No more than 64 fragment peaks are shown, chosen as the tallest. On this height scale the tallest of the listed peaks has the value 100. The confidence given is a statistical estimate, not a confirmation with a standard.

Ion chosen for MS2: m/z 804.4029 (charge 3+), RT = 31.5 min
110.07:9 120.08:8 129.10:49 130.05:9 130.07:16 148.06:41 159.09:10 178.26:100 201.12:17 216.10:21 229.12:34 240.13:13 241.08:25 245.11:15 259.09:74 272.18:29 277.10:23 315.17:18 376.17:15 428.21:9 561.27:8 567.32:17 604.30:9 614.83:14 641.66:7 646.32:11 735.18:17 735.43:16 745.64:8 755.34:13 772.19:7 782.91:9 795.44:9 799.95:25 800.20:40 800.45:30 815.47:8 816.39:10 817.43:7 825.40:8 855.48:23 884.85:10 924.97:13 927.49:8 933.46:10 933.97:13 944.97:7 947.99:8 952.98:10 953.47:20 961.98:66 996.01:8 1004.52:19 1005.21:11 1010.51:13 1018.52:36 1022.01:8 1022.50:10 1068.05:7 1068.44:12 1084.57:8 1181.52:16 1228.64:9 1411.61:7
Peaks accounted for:
| m/z | ion |
|---|---|
| 148.06 | y1 |
| 277.10 | y2 |
| 376.17 | y3 |
| 855.48 | b7 |
| 933.46 | b17^2 |
| 961.98 | b18^2 |
| 1018.52 | b19^2 |
| 1068.05 | b20^2 |
| 130.05 | y1-18 |
| 259.09 | y2-18 |
| 952.98 | b18-18^2 |
| 953.47 | b18-17^2 |
| 110.07 | H immonium |
| 933.97 | b17^2 M+1 |
Proposed peptide: KLLLEEEPTTSHGQSSQGIVEE, 90%
Modifications: none
Calculated monoisotopic mass: 2410.1864 Da
Error: +0.2 ppm
Matched intensity: 31%
Backbone bonds with an ion: 6 of 21
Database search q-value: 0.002
Protein: BRCA1-A complex subunit RAP80 (UIMC1, Q96RL1)
Protein positions: 387-408
Residues whose order the peaks leave open: K1-E7, P8-Q17

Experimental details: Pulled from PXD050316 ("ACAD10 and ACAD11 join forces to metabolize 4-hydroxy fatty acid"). Sample species: Homo sapiens. The sample: material: cell lysate affinity pull-down; extract: anti-HA pull-down. The sample was digested using Glu-C. Instrument and fragmentation method: Orbitrap Fusion Lumos, HCD.